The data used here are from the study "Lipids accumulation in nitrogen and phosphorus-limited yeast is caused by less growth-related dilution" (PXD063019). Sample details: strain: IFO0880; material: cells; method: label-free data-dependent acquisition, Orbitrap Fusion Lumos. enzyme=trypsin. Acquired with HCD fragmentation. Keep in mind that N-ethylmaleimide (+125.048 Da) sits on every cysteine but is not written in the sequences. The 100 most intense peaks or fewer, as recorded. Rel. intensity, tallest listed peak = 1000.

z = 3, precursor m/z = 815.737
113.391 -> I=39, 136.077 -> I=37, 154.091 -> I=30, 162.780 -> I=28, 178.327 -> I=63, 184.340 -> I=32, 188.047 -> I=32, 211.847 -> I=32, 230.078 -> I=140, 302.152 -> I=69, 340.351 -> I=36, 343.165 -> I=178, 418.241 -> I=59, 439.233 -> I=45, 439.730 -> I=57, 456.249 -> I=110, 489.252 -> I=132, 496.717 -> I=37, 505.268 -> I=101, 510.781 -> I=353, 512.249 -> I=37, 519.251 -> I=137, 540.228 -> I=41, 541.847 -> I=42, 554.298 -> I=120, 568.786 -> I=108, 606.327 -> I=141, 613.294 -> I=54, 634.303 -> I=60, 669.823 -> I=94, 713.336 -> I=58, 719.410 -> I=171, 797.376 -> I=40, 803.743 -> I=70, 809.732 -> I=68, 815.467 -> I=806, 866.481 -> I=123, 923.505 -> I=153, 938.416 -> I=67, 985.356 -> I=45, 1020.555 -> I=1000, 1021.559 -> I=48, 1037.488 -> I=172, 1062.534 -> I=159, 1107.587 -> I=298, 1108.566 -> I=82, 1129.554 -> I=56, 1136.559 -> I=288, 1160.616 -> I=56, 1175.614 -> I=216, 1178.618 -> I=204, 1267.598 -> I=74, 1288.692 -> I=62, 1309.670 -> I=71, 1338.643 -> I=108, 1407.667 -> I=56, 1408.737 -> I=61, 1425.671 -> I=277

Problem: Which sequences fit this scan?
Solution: LNDRNPCVVMASPGFLTSGVSR
Estimated probability: 0.99

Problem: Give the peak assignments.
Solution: y10 at 1020.555, y10²⁺ at 510.781, y11 at 1107.587, b9 at 1136.559, b12 at 1425.671, y12 at 1178.618, b3 at 343.165, b8 at 1037.488, y7 at 719.410, y9 at 923.505, y6 at 606.327, internal-ND at 230.078, b8²⁺ at 519.251, y8 at 866.481, y11²⁺ at 554.298, b11 at 1338.643, b9²⁺ at 568.786, y5 at 505.268, b11²⁺ at 669.823, a9 at 1108.566, b10 at 1267.598, y13 at 1309.670, internal-PGF at 302.152, prec-H2O³⁺ at 809.732, b7 at 938.416, y14 at 1408.737, b10²⁺ at 634.303, y4 at 418.241, b12²⁺ at 713.336, b12-H2O at 1407.667, y12-H2O at 1160.616, y10 isotope at 1021.559